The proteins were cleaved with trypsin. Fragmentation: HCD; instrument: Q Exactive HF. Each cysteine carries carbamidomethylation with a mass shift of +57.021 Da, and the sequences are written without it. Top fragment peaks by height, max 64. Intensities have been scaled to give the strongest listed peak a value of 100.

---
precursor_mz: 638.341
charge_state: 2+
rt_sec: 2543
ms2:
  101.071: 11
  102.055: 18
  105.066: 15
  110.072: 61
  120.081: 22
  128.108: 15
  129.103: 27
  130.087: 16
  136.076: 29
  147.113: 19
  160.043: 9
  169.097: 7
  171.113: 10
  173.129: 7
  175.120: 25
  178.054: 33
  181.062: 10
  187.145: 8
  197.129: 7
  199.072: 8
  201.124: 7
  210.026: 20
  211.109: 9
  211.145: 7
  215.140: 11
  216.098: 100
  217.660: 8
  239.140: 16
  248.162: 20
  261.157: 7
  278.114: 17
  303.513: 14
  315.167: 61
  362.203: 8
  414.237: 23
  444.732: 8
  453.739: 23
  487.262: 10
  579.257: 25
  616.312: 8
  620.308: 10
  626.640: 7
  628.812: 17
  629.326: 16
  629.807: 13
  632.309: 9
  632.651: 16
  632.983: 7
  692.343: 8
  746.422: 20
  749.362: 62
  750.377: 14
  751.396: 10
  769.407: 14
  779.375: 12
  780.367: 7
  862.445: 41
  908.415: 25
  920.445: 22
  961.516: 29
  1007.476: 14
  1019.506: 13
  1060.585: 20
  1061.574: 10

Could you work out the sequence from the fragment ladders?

A neutral mass of 1274.667 Da follows from the precursor at m/z 638.341 with charge 2+.

With water plus a proton (19.018) as the starting point, the y ladder from the C-terminus reads:
y1 147.113: +128.095 = K
y? 261.157: +114.044 = perhaps N, or G + G
y? 362.203: +101.046 = T
y? 579.257: +217.054 = a gap, perhaps C(+57.02) + G
y? 692.343: +113.086 = L/I
y? 749.362: +57.019 = G
y? 862.445: +113.083 = L/I
y? 961.516: +99.071 = V
y? 1060.585: +99.069 = V
What is left from the last y ion to MH+: 215.09 = a gap, perhaps N + T, or Q + S

b ladder, read from the N-terminal end, beginning with a proton (1.007):
b2 216.098: +215.091 = a gap, perhaps N + T, or Q + S
b3 315.167: +99.069 = V
b4 414.237: +99.070 = V

Combined: [gap 215.091]VVLGL[gap 217.054]T[gap 114.044]K. These steps give only the mass of each gap. L is written for L/I.

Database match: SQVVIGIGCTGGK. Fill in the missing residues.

SQ accounts for the 215.091 gap (calc. 215.091).
GC[Carbamidomethyl] accounts for the 217.054 gap (calc. 217.052).
GG accounts for the 114.044 gap (calc. 114.043).
Whole peptide: calculated 1274.665 Da, measured 1274.667.

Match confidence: 0.99
Ion assignments: 147.113 is y1 | 261.157 is y3 | 362.203 is y4 | 579.257 is y6 | 692.343 is y7 | 749.362 is y8 | 862.445 is y9 | 961.516 is y10 | 1060.585 is y11 | 216.098 is b2 | 315.167 is b3 | 414.237 is b4 | 129.103 is y1-H2O | 130.087 is y1-NH3 | 199.072 is b2-NH3 | 101.071 is imm(Q)